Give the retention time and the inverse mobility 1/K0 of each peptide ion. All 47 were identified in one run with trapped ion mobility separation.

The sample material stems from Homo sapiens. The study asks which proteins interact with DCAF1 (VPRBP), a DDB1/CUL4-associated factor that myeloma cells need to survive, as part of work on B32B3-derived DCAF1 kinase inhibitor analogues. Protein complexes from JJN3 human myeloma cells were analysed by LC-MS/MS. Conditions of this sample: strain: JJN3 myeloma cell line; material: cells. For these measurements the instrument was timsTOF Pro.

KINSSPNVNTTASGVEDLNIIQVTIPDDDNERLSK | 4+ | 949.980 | 92.2 min | 1.102
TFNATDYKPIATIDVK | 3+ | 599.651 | 75.7 min | 0.860
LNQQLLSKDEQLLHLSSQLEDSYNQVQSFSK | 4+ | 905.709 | 100.5 min | 1.060
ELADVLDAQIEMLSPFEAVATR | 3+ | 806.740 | 115.5 min | 0.961
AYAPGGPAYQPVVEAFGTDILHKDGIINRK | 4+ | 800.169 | 94.9 min | 1.007
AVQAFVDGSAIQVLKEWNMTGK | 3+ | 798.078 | 103.4 min | 1.037
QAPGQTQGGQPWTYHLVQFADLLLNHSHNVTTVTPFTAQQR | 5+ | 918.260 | 110.4 min | 1.026
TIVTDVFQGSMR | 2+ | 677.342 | 85.2 min | 0.935
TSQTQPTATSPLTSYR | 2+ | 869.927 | 55.4 min | 1.061
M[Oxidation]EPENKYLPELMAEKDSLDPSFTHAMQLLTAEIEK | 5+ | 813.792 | 110.1 min | 1.003
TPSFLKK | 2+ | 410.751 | 34.2 min | 0.749
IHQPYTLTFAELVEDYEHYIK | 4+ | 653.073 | 108.8 min | 0.941
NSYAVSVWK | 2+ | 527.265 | 60.3 min | 0.829
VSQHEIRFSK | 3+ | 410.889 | 34.0 min | 0.725
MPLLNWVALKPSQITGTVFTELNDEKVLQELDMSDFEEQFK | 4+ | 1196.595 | 118.1 min | 1.024
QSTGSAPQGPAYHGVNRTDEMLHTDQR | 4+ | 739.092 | 48.5 min | 0.967
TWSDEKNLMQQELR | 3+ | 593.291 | 71.4 min | 0.832
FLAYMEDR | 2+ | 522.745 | 61.4 min | 0.852
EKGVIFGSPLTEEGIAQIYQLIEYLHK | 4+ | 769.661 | 116.5 min | 0.961
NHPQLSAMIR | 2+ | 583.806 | 46.0 min | 0.889
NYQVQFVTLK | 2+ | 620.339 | 76.1 min | 0.923
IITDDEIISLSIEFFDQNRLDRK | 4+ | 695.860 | 111.6 min | 0.925
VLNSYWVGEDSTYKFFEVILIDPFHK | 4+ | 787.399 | 114.7 min | 0.998
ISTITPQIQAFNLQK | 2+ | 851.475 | 88.2 min | 1.071
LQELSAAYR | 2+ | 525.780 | 49.5 min | 0.843
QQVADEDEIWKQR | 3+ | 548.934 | 55.4 min | 0.821
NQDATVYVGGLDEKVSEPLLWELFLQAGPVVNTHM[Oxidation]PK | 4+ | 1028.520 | 111.7 min | 1.159
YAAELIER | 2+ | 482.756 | 50.9 min | 0.817
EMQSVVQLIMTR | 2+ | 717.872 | 97.3 min | 0.968
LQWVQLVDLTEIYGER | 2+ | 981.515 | 110.9 min | 1.162
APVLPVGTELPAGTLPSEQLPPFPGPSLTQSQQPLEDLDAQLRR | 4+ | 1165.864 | 109.5 min | 1.199
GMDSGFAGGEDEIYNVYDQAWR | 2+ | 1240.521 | 101.7 min | 1.227
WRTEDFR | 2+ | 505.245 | 42.1 min | 0.843
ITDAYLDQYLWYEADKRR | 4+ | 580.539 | 88.8 min | 0.835
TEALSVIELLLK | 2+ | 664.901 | 111.8 min | 0.955
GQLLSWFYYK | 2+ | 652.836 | 98.9 min | 0.950
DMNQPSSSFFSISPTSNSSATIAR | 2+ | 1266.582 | 92.2 min | 1.290
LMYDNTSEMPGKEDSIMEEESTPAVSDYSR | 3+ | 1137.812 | 84.9 min | 1.059
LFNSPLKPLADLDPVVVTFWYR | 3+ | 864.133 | 114.2 min | 1.152
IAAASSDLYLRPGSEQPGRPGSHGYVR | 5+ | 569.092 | 56.2 min | 0.866
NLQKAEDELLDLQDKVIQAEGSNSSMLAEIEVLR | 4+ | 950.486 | 111.6 min | 0.929
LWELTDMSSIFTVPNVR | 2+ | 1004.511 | 112.4 min | 1.160
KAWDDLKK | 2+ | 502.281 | 37.0 min | 0.826
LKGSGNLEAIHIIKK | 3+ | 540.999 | 45.6 min | 0.849
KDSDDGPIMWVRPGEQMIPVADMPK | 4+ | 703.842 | 95.5 min | 0.953
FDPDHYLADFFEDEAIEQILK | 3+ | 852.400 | 115.5 min | 0.959
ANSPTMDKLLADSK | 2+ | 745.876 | 55.4 min | 1.002